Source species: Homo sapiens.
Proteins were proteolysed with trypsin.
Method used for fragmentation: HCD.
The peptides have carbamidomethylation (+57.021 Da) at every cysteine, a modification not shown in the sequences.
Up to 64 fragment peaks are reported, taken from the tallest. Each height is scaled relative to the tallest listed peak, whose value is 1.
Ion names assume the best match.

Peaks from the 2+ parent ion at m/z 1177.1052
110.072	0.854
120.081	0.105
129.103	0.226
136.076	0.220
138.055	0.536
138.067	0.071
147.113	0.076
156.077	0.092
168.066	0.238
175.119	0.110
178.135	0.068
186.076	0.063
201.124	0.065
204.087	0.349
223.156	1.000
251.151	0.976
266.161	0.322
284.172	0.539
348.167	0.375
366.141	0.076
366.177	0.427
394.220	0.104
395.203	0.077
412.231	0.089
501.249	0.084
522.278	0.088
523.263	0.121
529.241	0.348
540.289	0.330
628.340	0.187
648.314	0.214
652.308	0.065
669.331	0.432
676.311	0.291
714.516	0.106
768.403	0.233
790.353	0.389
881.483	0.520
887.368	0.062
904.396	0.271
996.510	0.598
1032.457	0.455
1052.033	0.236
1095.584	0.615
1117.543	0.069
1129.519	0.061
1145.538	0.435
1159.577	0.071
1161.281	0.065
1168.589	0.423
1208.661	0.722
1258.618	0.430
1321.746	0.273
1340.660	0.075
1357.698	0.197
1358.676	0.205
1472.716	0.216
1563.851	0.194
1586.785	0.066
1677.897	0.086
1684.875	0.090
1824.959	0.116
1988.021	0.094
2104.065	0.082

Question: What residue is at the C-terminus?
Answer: Lysine (K).

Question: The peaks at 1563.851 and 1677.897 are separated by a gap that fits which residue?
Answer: Gap of 114.046 observed, consistent with residue mass 114.043 for asparagine (N).

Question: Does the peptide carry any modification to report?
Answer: No modification to report.

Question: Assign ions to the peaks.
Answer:
ion	m/z
y1 +K	147.113
y2 +H	284.172
y3 +Q	412.231
y4 +Q	540.289
y5 +E	669.331
y6 +V	768.403
y7 +L	881.483
y8 +D	996.510
y9 +V	1095.584
y10 +I	1208.661
y11 +I	1321.746
y13 +NQ	1563.851
y14 +N	1677.897
y15 +F	1824.959
y16 +Y	1988.021
y17 2+ +D	1052.033
b2 +HI	251.151
b3 +D	366.177
b4 +Y	529.241
b5 +F	676.311
b6 +N	790.353
b7 +N	904.396
b8 +Q	1032.457
b9 +I	1145.538
b10 +I	1258.618
b11 +V	1357.698
b12 +D	1472.716
b14 +LV	1684.875
y1-H2O	129.103
y2-H2O	266.161
y3-H2O	394.220
y3-NH3	395.203
y4-H2O	522.278
y4-NH3	523.263
y5-NH3	652.308
b3-H2O	348.167
b7-NH3	887.368
b11-NH3	1340.660
a2	223.156
a4	501.249
a5	648.314
a9	1117.543
precursor-NH3 2+	1168.589
imm(H)	110.072
imm(F)	120.081
imm(Y)	136.076

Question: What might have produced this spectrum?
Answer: HIDYFNNQIIVDLVEQQHK
Certainty: 0.99

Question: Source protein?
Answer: Unconventional myosin-Id (MYO1D, O94832), residues 432 to 450.

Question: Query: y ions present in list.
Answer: y1, y2, y3, y4, y5, y6, y7, y8, y9, y10, y11, y13, y14, y15, y16 and y17.

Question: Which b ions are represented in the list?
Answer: b2, b3, b4, b5, b6, b7, b8, b9, b10, b11, b12 and b14.